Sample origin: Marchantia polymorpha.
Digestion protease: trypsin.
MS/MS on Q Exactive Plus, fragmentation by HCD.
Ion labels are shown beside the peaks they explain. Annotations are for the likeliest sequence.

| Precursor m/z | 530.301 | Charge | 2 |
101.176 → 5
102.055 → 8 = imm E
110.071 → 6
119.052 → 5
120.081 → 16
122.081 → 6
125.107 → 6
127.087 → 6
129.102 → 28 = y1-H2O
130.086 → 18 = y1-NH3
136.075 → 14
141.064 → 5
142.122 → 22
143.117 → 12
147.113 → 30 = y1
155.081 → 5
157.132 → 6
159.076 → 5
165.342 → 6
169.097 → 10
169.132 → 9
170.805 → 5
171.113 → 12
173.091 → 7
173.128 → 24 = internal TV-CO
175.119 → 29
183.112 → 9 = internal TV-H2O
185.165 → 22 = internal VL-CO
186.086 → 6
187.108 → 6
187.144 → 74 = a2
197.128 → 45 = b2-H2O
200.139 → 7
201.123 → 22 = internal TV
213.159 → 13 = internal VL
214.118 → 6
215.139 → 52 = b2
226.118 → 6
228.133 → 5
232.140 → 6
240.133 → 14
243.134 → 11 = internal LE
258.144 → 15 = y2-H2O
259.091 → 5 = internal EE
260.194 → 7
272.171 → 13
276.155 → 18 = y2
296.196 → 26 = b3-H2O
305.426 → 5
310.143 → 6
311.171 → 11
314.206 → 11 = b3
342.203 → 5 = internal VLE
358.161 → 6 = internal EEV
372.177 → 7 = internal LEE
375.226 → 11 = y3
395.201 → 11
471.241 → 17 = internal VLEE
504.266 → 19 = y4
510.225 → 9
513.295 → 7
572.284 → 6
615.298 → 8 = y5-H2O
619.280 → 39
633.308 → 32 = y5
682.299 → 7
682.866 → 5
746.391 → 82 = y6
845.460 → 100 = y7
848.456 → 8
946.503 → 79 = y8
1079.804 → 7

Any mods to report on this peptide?
The answer is no.

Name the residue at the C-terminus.
That is lysine (K).

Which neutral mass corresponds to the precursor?
Neutral mass = 2 × (m/z − 1.00728) = 1058.587 Da.

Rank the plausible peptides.
ITVLEEVEK - 0.99